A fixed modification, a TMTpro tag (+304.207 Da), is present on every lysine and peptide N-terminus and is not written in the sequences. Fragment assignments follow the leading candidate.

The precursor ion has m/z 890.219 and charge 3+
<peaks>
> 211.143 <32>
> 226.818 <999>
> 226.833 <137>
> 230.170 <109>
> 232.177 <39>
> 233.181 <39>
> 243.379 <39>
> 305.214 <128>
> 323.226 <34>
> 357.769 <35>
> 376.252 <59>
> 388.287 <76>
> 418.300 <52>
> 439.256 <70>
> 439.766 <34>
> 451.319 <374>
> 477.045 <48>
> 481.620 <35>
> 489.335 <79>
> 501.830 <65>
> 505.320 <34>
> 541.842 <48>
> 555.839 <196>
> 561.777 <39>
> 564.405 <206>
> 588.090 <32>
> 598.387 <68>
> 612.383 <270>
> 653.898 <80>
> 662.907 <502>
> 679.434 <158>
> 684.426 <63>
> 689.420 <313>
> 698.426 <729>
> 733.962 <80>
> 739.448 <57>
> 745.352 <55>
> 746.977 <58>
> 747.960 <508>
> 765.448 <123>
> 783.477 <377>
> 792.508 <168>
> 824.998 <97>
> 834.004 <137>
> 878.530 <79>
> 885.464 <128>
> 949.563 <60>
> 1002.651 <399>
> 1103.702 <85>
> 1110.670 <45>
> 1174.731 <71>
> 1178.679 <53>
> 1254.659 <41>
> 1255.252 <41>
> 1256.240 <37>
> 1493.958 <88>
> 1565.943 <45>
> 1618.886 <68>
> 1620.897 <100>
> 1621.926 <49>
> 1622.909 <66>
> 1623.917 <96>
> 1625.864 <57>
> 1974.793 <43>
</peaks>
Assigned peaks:
451.319: y1
564.405: y2
679.434: y3
792.508: y4
1002.651: y6
501.830: y6^2
1103.702: y7
1174.731: y8
505.320: b4^2
1110.670: b5
555.839: b5^2
612.383: b6^2
662.907: b7^2
698.426: b8^2
747.960: b9^2
1565.943: b10
783.477: b10^2
834.004: b11^2
878.530: y14-18^2
653.898: b7-18^2
689.420: b8-18^2
739.448: b9-17^2
824.998: b11-18^2
211.143: internal-PI
439.256: internal-PILD
305.214: intact tag
Match: KASNTLTAVATPILDLK
Match probability: 99%
Also possible: none
Matched intensity: 61% | Protein match: Uncharacterized protein (Bd0929, Q6MPC8) | Protein positions: 154-170 | Residues the ladder does not order: K1-N4, P12-I13

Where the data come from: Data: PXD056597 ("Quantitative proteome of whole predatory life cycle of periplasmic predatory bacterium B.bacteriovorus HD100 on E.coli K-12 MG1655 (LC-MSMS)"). The sample is from Bdellovibrio bacteriovorus HD100. Recorded for this sample: strain: HD100 and K-12 MG1655; material: cell pellet; genotype: wild type; medium: Ca/HEPES buffer. Digestion enzyme: trypsin. Analysis was carried out on Orbitrap Fusion Lumos.